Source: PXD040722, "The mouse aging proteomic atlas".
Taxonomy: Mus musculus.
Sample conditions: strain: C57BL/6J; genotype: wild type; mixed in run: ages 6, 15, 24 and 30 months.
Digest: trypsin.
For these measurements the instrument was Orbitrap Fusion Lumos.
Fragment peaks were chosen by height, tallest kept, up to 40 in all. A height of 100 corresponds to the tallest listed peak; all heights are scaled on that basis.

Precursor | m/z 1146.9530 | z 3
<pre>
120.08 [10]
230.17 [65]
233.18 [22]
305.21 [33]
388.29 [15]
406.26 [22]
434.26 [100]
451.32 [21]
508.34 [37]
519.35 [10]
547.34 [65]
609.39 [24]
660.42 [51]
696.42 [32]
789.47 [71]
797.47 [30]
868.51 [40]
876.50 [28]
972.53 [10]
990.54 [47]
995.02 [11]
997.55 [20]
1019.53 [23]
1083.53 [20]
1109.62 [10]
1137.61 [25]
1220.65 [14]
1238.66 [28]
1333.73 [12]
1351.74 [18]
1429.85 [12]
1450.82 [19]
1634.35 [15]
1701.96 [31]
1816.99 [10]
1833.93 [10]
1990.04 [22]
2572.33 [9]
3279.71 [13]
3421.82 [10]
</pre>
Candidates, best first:
  (+304.21)-ELLESNFTLVGDDGTNK(+304.21)EATSTGK(+304.21) - 99%
Modifications: a TMTpro tag on the N-terminus, a TMTpro tag on K17 and a TMTpro tag on K24
Theoretical neutral mass: 3437.8347 Da
Precursor error: +0.7 ppm
Explained intensity: 79%
Source protein: PAT complex subunit CCDC47 (Ccdc47, Q9D024)
Protein's organism: Mus musculus
Measured neutral mass: 3437.837 Da
Matched peaks: 451.32: y1; 508.34: y2; 609.39: y3; 696.42: y4; 797.47: y5; 868.51: y6; 997.55: y7; 1429.85: y8; 1701.96: y11; 1816.99: y12; 995.02: y14^2+; 434.26: b1; 547.34: b2; 660.42: b3; 789.47: b4; 876.50: b5; 990.54: b6; 1137.61: b7; 1238.66: b8; 1351.74: b9; 1450.82: b10; 972.53: b6-H2O; 1220.65: b8-H2O; 1333.73: b9-H2O; 406.26: a1; 519.35: a2; 1109.62: a7; 120.08: Imm-F; 305.21: tag ion